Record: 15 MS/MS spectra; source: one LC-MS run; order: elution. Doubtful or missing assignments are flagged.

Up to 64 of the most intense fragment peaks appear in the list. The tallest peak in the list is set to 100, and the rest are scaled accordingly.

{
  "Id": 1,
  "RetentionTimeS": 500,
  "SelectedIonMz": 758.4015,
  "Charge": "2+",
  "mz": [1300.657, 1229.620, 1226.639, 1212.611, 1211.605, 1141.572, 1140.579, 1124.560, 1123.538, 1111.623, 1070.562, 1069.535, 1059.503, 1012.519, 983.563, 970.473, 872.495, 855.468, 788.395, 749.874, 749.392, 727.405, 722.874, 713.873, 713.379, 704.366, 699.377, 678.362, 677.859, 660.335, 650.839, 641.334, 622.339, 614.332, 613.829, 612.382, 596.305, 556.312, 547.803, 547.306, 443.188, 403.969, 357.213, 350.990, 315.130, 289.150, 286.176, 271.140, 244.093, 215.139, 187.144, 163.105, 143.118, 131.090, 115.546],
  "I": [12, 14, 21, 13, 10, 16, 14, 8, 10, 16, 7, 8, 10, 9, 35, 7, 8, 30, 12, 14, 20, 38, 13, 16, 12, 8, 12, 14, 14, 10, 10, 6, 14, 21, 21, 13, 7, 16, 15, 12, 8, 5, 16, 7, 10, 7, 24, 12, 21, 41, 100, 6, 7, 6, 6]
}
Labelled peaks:
  289.150 y3 +QAA
  660.335 y6 +KQD
  788.395 y7 +Q
  1059.503 y9 +RD
  1229.620 y11 +AV
  1300.657 y12 +A
  650.839 y12^2
  215.139 b2 +TI
  286.176 b3 +A
  357.213 b4 +A
  612.382 b6 +VR
  727.405 b7 +D
  855.468 b8 +Q
  983.563 b9 +K
  1111.623 b10 +Q
  556.312 b10^2
  1226.639 b11 +D
  613.829 b11^2
  677.859 b12^2 +Q
  713.379 b13^2 +A
  271.140 y3-H2O
  1140.579 y10-H2O
  1141.572 y10-NH3
  1211.605 y11-H2O
  1212.611 y11-NH3
  547.306 b10-H2O^2
  547.803 b10-NH3^2
  704.366 b13-H2O^2
  187.144 a2
  749.392 p-NH3^2
  244.093 int(DQ)
  315.130 int(DQA)
  443.188 int(QDQA)
  614.332 b11^2 iso1
  678.362 b12^2 iso1
Matches:
1) TIAAVRDQKQDQAA isolated at M+1 [99%]

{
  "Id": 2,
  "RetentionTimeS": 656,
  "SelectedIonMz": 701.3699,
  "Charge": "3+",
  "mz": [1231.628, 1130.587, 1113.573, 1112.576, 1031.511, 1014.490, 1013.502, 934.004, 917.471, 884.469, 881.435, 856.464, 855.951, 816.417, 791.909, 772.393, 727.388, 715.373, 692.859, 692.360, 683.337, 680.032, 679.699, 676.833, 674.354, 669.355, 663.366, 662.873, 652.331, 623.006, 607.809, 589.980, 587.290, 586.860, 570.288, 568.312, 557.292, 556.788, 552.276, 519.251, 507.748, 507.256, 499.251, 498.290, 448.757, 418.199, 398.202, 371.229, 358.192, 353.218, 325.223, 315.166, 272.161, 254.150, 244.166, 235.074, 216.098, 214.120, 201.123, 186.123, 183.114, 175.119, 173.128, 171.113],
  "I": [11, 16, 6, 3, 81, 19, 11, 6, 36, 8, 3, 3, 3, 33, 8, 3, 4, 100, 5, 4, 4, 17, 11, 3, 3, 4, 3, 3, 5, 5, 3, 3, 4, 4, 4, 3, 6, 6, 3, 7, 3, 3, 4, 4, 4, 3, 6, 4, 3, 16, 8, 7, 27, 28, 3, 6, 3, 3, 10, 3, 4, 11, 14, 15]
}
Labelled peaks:
  175.119 y1 +R
  448.757 y9^2
  498.290 y10^2 +V
  662.873 y13^2 +SIE
  727.388 y14^2 +E
  791.909 y15^2 +E
  855.951 y16^2 +K
  884.469 y17^2 +G
  589.980 y17^3
  934.004 y18^2 +V
  623.006 y18^3
  235.074 b2 +SM[Oxidation]
  519.251 b5 +VGK
Matches:
1) SM[Oxidation]VGKEESIEVPSVGGRPAR isolated at M+1 [90%]

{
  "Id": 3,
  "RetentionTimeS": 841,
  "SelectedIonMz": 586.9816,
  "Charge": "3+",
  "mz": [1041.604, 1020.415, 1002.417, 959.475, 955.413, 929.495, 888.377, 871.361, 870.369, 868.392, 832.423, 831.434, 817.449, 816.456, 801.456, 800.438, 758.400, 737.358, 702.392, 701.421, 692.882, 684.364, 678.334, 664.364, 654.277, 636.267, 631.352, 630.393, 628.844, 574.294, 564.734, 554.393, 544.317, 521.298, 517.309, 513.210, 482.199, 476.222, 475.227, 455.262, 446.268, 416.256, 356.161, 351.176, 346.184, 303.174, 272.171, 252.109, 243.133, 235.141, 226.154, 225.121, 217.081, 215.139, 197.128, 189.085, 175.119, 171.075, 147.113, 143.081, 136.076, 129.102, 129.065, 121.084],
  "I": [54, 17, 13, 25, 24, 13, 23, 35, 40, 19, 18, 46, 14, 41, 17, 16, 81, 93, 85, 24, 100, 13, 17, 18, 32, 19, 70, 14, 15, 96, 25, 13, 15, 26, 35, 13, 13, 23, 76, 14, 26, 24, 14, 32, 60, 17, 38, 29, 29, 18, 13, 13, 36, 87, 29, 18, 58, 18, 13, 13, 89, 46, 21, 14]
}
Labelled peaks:
  175.119 y1 +R
  446.268 y4 +GTL
  517.309 y5 +A
  630.393 y6 +L
  701.421 y7 +A
  816.456 y8 +D
  1041.604 y10 +PK
  521.298 y10^2
  628.844 y12^2 +TN
  664.364 y13^2 +A
  692.882 y14^2 +G
  758.400 y15^2 +M
  243.133 b2 +EI
  684.364 y14-NH3^2
  225.121 b2-H2O
  356.161 b3-H2O
  215.139 a2
  346.184 a3
Matches:
1) EIMGATNPKDALAGTLR isolated at M+1 [99%]

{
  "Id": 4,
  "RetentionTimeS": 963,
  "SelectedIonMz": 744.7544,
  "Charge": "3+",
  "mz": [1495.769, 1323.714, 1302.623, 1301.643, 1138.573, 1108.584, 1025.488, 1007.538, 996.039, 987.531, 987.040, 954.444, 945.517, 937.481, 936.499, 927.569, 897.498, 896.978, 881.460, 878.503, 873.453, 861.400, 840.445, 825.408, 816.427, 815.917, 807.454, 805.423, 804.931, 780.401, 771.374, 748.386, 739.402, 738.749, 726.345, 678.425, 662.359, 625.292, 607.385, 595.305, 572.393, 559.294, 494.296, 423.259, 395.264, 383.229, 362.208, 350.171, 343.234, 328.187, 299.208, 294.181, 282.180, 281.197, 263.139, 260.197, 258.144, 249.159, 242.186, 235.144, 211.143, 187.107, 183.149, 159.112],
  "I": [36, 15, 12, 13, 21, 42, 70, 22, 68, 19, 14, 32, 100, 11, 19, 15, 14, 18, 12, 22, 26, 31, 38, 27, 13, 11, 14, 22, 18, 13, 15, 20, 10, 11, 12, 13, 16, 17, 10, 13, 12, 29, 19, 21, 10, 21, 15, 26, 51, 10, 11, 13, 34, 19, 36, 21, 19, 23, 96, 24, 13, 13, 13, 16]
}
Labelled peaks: none made
Matches: no peptide assigned

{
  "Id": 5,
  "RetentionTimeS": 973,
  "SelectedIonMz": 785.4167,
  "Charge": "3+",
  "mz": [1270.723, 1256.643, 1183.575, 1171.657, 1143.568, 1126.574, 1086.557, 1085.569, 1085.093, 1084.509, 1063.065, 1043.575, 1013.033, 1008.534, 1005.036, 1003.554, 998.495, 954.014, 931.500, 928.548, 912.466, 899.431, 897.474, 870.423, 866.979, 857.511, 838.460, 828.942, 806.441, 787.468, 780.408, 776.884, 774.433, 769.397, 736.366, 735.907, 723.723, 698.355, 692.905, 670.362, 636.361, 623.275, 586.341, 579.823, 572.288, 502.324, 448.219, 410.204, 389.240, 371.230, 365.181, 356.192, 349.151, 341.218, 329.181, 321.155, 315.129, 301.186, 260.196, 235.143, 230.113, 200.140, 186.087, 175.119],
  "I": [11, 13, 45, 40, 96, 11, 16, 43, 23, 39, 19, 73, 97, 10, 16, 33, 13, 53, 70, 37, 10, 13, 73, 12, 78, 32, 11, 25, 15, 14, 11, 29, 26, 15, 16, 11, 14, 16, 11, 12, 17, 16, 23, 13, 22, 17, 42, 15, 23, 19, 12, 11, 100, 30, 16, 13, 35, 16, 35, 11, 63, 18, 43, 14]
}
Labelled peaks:
  175.119 y1 +R
  579.823 y11^2
  636.361 y12^2 +L
  692.905 y13^2 +L
  774.433 y14^2 +Y
  838.460 y15^2 +Q
  866.979 y16^2 +G
  931.500 y17^2 +E
  1013.033 y18^2 +Y
  230.113 b3 +TGA
  329.181 b4 +V
  301.186 a4
  315.129 int(EGQ)
  349.151 int(GQY)
Matches:
1) TGAVYEGQYLLGTSMARPVIAR isolated at M+1 [99%]

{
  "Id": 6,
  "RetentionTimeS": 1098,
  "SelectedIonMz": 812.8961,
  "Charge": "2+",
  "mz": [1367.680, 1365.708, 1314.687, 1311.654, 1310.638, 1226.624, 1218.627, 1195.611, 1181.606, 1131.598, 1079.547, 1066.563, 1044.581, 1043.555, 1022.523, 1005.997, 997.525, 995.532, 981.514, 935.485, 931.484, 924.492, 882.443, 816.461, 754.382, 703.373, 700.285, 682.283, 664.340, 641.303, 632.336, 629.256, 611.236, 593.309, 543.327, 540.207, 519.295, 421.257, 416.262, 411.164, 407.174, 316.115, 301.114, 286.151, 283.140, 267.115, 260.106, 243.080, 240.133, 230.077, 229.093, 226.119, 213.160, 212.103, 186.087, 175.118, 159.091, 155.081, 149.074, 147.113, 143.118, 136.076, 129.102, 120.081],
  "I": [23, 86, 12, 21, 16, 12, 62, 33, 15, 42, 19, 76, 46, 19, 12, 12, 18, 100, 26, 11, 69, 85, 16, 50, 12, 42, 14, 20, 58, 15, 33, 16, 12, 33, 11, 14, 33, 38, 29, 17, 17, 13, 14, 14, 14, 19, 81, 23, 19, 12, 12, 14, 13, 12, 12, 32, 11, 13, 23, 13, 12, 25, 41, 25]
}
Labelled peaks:
  175.118 y1 +R
  421.257 y3 +VF
  593.309 y5 +GD
  664.340 y6 +A
  924.492 y8 +IF
  995.532 y9 +A
  1066.563 y10 +A
  1195.611 y11 +E
  1310.638 y12 +D
  1367.680 y13 +G
  629.256 b8
  700.285 b9 +A
  411.164 b6-H2O
  540.207 b7-H2O
  611.236 b8-H2O
  682.283 b9-H2O
  186.087 int(GAG)
  230.077 int(GGD)
  301.114 int(AGGD)
  316.115 int(DEA)
  120.081 imm(F)
Matches:
1) AGAGGDEAAIFAGDVFR isolated at M+1 [99%]

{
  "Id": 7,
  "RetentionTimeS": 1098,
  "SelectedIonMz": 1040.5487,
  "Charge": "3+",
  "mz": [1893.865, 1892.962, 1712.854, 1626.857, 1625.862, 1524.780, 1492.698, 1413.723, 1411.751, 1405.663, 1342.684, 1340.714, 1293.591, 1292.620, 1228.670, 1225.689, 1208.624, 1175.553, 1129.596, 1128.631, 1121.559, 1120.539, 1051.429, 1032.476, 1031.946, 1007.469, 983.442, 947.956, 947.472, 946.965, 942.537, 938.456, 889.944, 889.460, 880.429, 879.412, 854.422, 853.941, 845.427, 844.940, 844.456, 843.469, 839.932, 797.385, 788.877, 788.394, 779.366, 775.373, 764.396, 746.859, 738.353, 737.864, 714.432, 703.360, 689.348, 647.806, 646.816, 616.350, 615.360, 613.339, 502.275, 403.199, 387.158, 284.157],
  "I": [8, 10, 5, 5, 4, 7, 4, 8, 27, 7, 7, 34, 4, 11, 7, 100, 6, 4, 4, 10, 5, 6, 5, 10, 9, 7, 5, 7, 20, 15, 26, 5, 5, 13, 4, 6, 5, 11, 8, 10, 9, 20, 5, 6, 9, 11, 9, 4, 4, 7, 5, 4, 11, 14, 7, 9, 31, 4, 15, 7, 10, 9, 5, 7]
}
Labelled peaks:
  403.199 y3 +NNR
  502.275 y4 +V
  615.360 y5 +L
  843.469 y7 +DI
  942.537 y8 +V
  1128.631 y10 +SV
  1225.689 y11 +P
  613.339 y11^2
  1340.714 y12 +D
  1411.751 y13 +A
  1625.862 y15 +TL
  764.396 b7
  1292.620 b12
  646.816 b12^2
  703.360 b13^2 +I
  746.859 b14^2 +S
  797.385 b15^2 +T
  853.941 b16^2 +L
  889.460 b17^2 +A
  1892.962 b18 +D
  946.965 b18^2
  737.864 b14-H2O^2
  738.353 b14-NH3^2
  788.394 b15-H2O^2
  788.877 b15-NH3^2
  844.940 b16-H2O^2
  845.427 b16-NH3^2
  938.456 b18-NH3^2
  947.472 b18^2 iso1
  1626.857 y15 iso1
Matches:
1) KIAANEHDQLGDISTLADPSVVDILVNNR isolated at M+2 [99%]

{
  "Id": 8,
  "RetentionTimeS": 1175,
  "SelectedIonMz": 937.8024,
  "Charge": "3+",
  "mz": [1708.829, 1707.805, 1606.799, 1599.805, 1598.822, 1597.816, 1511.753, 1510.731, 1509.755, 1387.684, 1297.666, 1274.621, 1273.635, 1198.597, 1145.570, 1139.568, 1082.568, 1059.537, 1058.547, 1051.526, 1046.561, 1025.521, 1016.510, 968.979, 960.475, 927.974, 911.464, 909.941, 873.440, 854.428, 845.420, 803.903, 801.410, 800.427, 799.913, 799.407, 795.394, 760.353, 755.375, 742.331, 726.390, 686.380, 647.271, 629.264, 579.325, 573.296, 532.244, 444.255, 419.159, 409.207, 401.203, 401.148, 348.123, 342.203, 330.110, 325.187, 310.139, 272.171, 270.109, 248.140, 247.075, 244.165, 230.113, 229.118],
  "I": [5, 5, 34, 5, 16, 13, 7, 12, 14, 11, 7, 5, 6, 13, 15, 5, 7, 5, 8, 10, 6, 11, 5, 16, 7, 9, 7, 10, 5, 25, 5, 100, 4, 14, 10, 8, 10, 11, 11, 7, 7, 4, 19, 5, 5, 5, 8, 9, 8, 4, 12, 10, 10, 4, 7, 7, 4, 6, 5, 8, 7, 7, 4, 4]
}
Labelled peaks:
  272.171 y2 +PR
  444.255 y4 +TA
  573.296 y5 +E
  686.380 y6 +L
  800.427 y7 +N
  1051.526 y9 +NH
  1198.597 y10 +F
  1297.666 y11 +V
  1509.755 y13 +PD
  755.375 y13^2
  1606.799 y14 +P
  803.903 y14^2
  854.428 y15^2 +T
  968.979 y17^2 +TQ
  1025.521 y18^2 +L
  1139.568 y20^2 +DI
  247.075 b2 +MD
  348.123 b3 +T
  419.159 b4 +A
  532.244 b5 +L
  647.271 b6 +D
  760.353 b7 +I
  873.440 b8 +L
  795.394 y14-NH3^2
  845.420 y15-H2O^2
  909.941 y16-NH3^2
  960.475 y17-NH3^2
  1016.510 y18-H2O^2
  330.110 b3-H2O
  401.148 b4-H2O
  629.264 b6-H2O
  229.118 int(LD)
  230.113 int(TQ)
  310.139 int(PPD)
  342.203 int(LDI)
  401.203 int(DTAL)
  409.207 int(PPDV)
Matches:
1) MDTALDILTQTPPDVFNHNLETAPR isolated at M+2 [99%]

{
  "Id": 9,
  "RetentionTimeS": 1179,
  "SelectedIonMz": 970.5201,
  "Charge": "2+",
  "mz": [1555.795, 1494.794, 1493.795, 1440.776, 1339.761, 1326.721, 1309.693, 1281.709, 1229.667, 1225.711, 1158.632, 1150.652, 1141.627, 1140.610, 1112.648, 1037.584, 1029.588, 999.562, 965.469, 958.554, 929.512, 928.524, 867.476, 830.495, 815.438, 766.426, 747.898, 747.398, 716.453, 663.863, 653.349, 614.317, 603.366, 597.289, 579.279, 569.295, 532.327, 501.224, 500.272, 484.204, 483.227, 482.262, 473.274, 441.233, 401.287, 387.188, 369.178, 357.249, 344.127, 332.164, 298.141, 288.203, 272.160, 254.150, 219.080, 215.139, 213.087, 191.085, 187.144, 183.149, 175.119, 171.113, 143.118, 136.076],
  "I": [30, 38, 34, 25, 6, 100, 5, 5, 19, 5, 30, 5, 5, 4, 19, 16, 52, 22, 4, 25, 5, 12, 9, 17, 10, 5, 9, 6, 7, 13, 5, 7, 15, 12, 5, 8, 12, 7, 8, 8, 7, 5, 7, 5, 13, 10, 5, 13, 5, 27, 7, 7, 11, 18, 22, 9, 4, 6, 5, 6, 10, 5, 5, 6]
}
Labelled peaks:
  175.119 y1 +R
  653.349 y6
  766.426 y7 +I
  867.476 y8 +T
  1037.584 y10 +GL
  1281.709 y12 +MI
  1493.795 y14 +PD
  747.398 y14^2
  219.080 b2 +SM
  332.164 b3 +I
  191.085 a2
  747.898 y14^2 iso1
  1494.794 y14 iso1
Matches:
1) SMIIPDMIGLTIAVHNGR isolated at M+2 [99%]

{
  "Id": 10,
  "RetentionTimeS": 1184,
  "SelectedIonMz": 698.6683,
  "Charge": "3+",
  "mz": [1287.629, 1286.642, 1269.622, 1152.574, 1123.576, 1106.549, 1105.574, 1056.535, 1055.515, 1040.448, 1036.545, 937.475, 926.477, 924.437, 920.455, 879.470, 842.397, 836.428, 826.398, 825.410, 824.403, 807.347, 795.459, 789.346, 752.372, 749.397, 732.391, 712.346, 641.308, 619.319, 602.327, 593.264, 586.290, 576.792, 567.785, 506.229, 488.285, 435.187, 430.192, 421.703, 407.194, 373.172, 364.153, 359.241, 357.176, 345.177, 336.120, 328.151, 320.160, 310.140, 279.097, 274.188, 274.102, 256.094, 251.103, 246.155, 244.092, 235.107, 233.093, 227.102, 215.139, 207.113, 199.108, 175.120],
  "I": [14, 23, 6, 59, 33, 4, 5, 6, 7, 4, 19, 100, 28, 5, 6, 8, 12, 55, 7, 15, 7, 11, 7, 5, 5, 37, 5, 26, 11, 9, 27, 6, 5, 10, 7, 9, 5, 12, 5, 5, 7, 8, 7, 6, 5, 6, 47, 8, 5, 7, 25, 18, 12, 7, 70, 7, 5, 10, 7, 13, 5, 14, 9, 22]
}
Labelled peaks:
  175.120 y1 +R
  246.155 y2 +A
  359.241 y3 +L
  488.285 y4 +E
  602.327 y5 +N
  749.397 y6 +F
  836.428 y7 +S
  937.475 y8 +T
  1036.545 y9 +V
  1123.576 y10 +S
  1286.642 y11 +Y
  279.097 b2 +DY
  336.120 b3 +G
  435.187 b4 +V
  506.229 b5 +A
  593.264 b6 +S
  807.347 b8 +DV
  920.455 y8-NH3
  1105.574 y10-H2O
  1106.549 y10-NH3
  1269.622 y11-NH3
  789.346 b8-H2O
  251.103 a2
  407.194 a4
  207.113 int(SF-CO)
  235.107 int(SF)
  244.092 int(NE)
  256.094 int(ASD-H2O)
  274.102 int(ASD)
  320.160 int(YGV)
  357.176 int(NEL)
  373.172 int(VASD)
Matches:
1) DYGVASDVYSVTSFNELAR isolated at M+1 [99%]

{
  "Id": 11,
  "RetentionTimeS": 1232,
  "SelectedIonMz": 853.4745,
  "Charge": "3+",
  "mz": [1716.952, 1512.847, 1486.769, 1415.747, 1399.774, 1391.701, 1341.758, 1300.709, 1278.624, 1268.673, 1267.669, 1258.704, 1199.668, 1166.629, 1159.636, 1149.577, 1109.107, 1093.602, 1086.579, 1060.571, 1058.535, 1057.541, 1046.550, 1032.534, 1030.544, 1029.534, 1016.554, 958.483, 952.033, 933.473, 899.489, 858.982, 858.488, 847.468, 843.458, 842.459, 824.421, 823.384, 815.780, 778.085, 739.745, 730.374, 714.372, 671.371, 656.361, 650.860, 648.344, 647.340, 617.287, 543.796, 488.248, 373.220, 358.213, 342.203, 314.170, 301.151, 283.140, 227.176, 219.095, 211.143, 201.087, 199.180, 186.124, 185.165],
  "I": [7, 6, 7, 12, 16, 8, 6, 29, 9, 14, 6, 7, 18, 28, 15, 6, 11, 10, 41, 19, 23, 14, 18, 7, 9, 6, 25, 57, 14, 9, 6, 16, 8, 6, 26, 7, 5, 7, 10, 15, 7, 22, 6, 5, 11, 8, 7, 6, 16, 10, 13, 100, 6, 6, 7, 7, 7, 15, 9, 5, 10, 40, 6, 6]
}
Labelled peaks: none made
Matches: not identified

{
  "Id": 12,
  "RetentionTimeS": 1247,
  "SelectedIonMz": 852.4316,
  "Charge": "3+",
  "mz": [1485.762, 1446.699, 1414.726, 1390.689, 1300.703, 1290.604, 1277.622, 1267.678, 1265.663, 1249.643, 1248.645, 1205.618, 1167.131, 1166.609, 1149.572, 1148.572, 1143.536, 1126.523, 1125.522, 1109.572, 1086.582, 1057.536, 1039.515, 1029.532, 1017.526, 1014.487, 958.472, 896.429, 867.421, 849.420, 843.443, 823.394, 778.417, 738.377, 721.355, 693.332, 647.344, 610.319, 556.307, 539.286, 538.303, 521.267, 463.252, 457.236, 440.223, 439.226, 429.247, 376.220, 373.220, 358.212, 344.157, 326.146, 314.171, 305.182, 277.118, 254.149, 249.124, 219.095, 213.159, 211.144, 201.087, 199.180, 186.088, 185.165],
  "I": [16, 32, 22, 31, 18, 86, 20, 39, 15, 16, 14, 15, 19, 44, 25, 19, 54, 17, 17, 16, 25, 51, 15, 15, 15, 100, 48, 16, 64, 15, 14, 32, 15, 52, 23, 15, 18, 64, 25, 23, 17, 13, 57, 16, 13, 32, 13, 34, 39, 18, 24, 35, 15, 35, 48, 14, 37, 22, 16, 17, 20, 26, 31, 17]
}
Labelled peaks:
  305.182 y3 +GTK
  867.421 y8
  1014.487 y9 +F
  1143.536 y10 +E
  1290.604 y11 +F
  1446.699 y13 +GV
  186.088 b2 +NA
  344.157 b4 +GT
  457.236 b5 +I
  556.307 b6 +V
  1109.572 b11
  1166.609 b12 +G
  1265.663 b13 +V
  849.420 y8-H2O
  1125.522 y10-H2O
  326.146 b4-H2O
  439.226 b5-H2O
  538.303 b6-H2O
  539.286 b6-NH3
  896.429 b9-NH3
  1148.572 b12-H2O
  1149.572 b12-NH3
  1248.645 b13-NH3
  429.247 a5
  185.165 int(IV-CO)
  213.159 int(IV)
  249.124 int(FE-CO)
  254.149 int(GPV)
  277.118 int(FE)
  1126.523 y10-H2O iso1
  1249.643 b13-NH3 iso1
Matches:
1) NAGTIVWNGPVGVFEFASFEQGTK [90%]

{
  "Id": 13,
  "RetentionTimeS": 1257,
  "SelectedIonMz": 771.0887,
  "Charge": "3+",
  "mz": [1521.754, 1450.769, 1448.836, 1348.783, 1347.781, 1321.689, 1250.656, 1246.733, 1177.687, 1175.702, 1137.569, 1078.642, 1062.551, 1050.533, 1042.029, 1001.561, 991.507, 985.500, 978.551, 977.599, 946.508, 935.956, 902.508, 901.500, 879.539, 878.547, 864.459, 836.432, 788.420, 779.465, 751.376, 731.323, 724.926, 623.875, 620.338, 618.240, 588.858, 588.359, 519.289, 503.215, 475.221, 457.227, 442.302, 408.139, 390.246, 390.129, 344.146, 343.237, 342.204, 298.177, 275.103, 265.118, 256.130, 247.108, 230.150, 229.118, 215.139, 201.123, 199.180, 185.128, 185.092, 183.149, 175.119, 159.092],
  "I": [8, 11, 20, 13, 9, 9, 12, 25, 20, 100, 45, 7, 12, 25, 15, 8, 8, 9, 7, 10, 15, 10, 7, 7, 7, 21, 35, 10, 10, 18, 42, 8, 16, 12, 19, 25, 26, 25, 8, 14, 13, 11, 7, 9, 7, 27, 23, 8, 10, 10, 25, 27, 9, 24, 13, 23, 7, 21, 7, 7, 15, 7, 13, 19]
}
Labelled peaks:
  779.465 y6
  878.547 y7 +V
  977.599 y8 +V
  1078.642 y9 +T
  1175.702 y10 +P
  588.359 y10^2
  1246.733 y11 +A
  623.875 y11^2
  1347.781 y12 +T
  1448.836 y13 +T
  724.926 y13^2
  408.139 b3 +EYD
  275.103 b2-H2O
  390.129 b3-H2O
  503.215 b4-H2O
  618.240 b5-H2O
  731.323 b6-H2O
  265.118 a2
  298.177 int(PTV)
  342.204 int(LDL)
  344.146 int(DLD)
  457.227 int(DLDL)
  588.858 y10^2 iso1
  1348.783 y12 iso1
Matches:
1) EYDLDLITTAPTVVYEVLKK isolated at M+1 [90%]

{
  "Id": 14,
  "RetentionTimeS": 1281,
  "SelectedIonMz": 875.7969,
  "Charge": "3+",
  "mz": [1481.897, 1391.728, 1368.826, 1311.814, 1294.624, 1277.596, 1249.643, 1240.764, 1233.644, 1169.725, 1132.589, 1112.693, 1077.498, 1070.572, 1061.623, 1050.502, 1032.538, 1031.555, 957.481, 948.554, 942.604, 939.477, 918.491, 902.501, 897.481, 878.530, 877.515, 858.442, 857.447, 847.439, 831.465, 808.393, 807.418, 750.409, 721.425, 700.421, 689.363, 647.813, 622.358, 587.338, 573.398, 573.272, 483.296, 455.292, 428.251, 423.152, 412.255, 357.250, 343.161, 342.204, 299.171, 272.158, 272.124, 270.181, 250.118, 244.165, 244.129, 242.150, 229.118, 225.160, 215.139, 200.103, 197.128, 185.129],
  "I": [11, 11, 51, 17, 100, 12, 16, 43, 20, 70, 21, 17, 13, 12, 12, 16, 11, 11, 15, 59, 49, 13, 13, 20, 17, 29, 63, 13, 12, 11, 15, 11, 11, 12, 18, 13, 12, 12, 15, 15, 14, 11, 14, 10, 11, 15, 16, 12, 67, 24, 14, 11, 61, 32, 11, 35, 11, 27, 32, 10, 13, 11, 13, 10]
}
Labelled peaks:
  244.165 y2 +PK
  357.250 y3 +L
  587.338 y5 +TE
  700.421 y6 +I
  831.465 y7 +M
  902.501 y8 +A
  1031.555 y9 +E
  1233.644 y11 +TT
  847.439 y15^2
  272.158 b3 +SAL
  689.363 b7
  1132.589 b12
  342.204 y6-NH3^2
  857.447 b9-H2O
  858.442 b9-NH3
Matches:
1) SALQFAASVGSLM[Oxidation]ITTEAMITELPK [99%]

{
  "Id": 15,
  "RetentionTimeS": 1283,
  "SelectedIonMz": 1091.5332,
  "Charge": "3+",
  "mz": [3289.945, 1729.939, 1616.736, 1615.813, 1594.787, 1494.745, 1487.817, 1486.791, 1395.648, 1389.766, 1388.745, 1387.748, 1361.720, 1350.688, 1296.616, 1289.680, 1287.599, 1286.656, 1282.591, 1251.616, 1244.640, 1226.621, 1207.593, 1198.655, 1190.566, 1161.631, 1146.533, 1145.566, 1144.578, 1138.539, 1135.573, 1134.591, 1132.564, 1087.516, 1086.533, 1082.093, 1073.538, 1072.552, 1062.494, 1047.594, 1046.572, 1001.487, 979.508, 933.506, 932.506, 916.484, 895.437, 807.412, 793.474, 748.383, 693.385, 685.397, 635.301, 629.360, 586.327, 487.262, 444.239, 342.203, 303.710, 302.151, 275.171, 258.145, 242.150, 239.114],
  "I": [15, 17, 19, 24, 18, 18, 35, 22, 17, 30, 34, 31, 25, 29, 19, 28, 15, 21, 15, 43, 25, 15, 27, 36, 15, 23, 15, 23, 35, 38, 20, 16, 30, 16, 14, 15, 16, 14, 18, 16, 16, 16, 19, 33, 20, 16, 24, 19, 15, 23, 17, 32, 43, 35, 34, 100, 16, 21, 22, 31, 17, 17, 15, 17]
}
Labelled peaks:
  275.171 y2 +QK
  635.301 y6
  748.383 y7 +L
  895.437 y8 +F
  1138.539 y10 +DQ
  1251.616 y11 +I
  1350.688 y12 +V
  302.151 b3 +AMV
  1062.494 b9
  258.145 y2-NH3
Matches:
1) AMVIWEGQFGDFANGAQVVIDQFLSSGEQK isolated at M+1 [70%]
2) AMVIWEGQFGDFAN[Deamidated]GAQVVIDQFLSSGEQK [20%]
Either deamidation, or the instrument picked a heavier isotope.

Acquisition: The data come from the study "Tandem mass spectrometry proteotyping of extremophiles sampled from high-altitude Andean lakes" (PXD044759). Sample conditions: organism: unclassified Chromatiaceae bacterium; strain: isolate SS13; material: cells. Proteolysis: trypsin. Tandem mass spectra were obtained on Q Exactive HF.